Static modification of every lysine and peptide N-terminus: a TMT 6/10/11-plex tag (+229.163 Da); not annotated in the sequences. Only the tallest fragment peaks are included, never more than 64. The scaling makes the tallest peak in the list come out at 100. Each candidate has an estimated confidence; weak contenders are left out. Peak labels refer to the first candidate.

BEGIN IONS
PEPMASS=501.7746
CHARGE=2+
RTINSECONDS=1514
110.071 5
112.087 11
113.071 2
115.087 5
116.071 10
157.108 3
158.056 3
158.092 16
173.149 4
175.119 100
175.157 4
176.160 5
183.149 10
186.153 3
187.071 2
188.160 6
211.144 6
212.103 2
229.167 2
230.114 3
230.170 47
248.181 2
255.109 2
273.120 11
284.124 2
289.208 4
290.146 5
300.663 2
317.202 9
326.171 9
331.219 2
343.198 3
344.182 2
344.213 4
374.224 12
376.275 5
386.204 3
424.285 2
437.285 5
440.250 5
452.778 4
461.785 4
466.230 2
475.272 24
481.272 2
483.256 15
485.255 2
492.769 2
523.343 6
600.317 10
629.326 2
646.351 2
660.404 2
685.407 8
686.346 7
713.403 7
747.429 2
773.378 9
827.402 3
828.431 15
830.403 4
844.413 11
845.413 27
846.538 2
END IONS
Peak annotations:
  112.087 immonium R-NH3
  157.108 y1-H2O
  158.092 y1-NH3
  175.119 y1
  183.149 internal PL-CO
  187.071 internal GE
  211.144 internal PL
  230.170 tag ion
  273.120 y2-NH3
  284.124 internal GEP
  289.208 a1
  290.146 y2
  317.202 b1
  326.171 internal PLD
  374.224 b2
  386.204 y3-NH3
  475.272 a3
  483.256 y4-NH3
  485.255 b3-H2O
  492.769 p-H2O++
  600.317 b4
  629.326 y5
  685.407 a5
  686.346 y6
  713.403 b5
  828.431 b6
Best hit: SGEPLDR
How sure: good, 95%
Next best: none found
PTMs: only the fixed ones | Error: +0.2 ppm | Share of listed intensity explained: 67% | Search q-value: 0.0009 | Taxon: Homo sapiens | Precursor neutral mass: 1001.535 Da | Order not shown by the fragments: E3-P4

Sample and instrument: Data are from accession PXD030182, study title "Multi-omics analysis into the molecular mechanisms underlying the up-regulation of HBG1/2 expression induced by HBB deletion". The sample was prepared from Homo sapiens. Sample conditions: strain: HUDEP2; material: cells; mixed conditions: wild type and HBB knockout. For digestion, trypsin was used. Run on LTQ Orbitrap, fragmented with HCD.